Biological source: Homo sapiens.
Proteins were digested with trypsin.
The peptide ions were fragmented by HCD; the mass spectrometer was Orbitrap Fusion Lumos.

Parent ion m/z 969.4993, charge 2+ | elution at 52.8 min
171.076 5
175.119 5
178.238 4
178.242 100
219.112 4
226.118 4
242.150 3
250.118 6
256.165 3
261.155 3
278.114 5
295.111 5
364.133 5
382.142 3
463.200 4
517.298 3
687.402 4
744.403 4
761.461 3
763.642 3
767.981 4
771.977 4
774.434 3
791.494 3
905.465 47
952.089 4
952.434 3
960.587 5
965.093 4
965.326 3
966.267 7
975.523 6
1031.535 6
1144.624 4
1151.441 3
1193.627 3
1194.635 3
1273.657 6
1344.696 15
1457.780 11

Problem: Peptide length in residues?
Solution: 18 residues.

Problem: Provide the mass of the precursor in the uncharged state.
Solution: 1936.984 Da; that is (m/z − 1.00728) times 2.

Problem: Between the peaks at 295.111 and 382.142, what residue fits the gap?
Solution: The peaks are 87.031 apart, matching serine (S) with residue mass 87.032.

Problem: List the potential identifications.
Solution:
  YMSVIAELEQSGLGAELK, probability 99%

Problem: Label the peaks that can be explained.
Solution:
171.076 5 ?
175.119 5 ?
178.238 4 ?
178.242 100 ?
219.112 4 ?
226.118 4 ?
242.150 3 LGA internal
250.118 6 ?
256.165 3 ?
261.155 3 ?
278.114 5 ?
295.111 5 b2
364.133 5 b3-18
382.142 3 b3
463.200 4 b4-18
517.298 3 y5
687.402 4 y7
744.403 4 ?
761.461 3 ?
763.642 3 ?
767.981 4 ?
771.977 4 ?
774.434 3 y8
791.494 3 ?
905.465 47 ?
952.089 4 ?
952.434 3 ?
960.587 5 ?
965.093 4 ?
965.326 3 ?
966.267 7 ?
975.523 6 ?
1031.535 6 y10
1144.624 4 y11
1151.441 3 ?
1193.627 3 ?
1194.635 3 ?
1273.657 6 y12
1344.696 15 y13
1457.780 11 y14

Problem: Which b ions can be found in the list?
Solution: b2 and b3.